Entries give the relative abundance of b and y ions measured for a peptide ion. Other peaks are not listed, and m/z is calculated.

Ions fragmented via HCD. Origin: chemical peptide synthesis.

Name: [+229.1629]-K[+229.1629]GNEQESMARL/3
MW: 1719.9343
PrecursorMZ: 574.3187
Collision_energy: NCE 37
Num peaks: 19
132.102 17 y1
288.203 7 y2
294.218 15 b1(2+)
322.728 7 b2(2+)
359.240 5 y3
379.750 23 b3(2+)
444.271 40 b4(2+)
490.281 10 y4
508.300 51 b5(2+)
572.822 67 b6(2+)
577.313 29 y5
587.428 6 b1
616.338 100 b7(2+)
681.858 46 b8(2+)
706.355 13 y6
717.377 45 b9(2+)
834.414 21 y7
963.456 6 y8
1134.521 14 y10

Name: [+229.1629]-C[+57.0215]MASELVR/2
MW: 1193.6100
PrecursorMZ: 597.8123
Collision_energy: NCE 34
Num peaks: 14
175.119 100 y1
274.187 5 y2
387.271 35 y3
390.201 32 b1
516.314 2 y4
521.241 15 b2
592.278 22 b3
603.346 8 y5
674.383 12 y6
679.310 18 b4
805.424 25 y7
808.353 95 b5
921.437 62 b6
1020.506 22 b7

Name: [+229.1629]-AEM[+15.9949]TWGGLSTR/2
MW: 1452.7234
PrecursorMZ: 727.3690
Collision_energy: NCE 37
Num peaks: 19
175.119 75 y1
276.167 16 y2
301.207 58 b1
363.199 9 y3
430.250 64 b2
476.283 4 y4
533.304 10 y5
577.285 6 b3
590.326 24 y6
678.333 13 b4
776.405 100 y7
864.412 4 b5
877.453 37 y8
921.434 5 b6
978.455 17 b7
1091.539 5 b8
1153.531 4 y10
1178.571 2 b9
1279.619 2 b10

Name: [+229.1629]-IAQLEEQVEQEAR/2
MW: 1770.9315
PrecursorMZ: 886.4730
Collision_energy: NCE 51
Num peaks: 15
175.119 82 y1
246.156 61 y2
343.254 100 b1
375.199 6 y3
414.291 78 b2
503.257 13 y4
542.350 94 b3
632.300 4 y5
655.434 29 b4
731.368 2 y6
784.477 24 b5
859.427 2 y7
913.519 9 b6
988.469 1 y8
1041.578 2 b7

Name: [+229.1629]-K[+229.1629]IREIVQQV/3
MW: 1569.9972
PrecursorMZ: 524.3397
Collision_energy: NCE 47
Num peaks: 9
118.086 34 y1
294.218 15 b1(2+)
350.760 16 b2(2+)
428.810 28 b3(2+)
493.332 100 b4(2+)
549.874 60 b5(2+)
587.428 9 b1
599.408 37 b6(2+)
663.437 18 b7(2+)

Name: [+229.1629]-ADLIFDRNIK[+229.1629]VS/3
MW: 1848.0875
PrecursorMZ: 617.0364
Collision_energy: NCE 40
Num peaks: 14
301.207 19 b1
416.234 100 b2
473.306 48 y6(2+)
529.318 81 b3
530.803 19 b7(2+)
562.376 33 y3
587.825 11 b8(2+)
604.353 4 y8(2+)
642.402 63 b4
675.460 15 y4
717.438 26 y10(2+)
774.951 7 y11(2+)
789.471 33 b5
904.498 30 b6

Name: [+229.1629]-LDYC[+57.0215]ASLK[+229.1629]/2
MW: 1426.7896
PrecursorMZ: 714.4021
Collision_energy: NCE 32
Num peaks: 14
343.254 37 b1
376.276 90 y1
458.281 100 b2
489.360 22 y2
576.392 29 y3
621.345 33 b3
647.429 19 y4
781.375 17 b4
807.460 42 y5
852.412 19 b5
939.444 17 b6
970.523 56 y6
1052.528 25 b7
1085.550 35 y7

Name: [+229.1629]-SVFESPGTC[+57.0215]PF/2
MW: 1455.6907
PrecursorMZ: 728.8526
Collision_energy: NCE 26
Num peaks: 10
263.139 100 y2
416.271 2 b2
423.170 20 y3
563.339 4 b3
678.292 21 y6
692.382 13 b4
779.414 49 b5
933.488 6 b7
1034.536 17 b8
1194.566 41 b9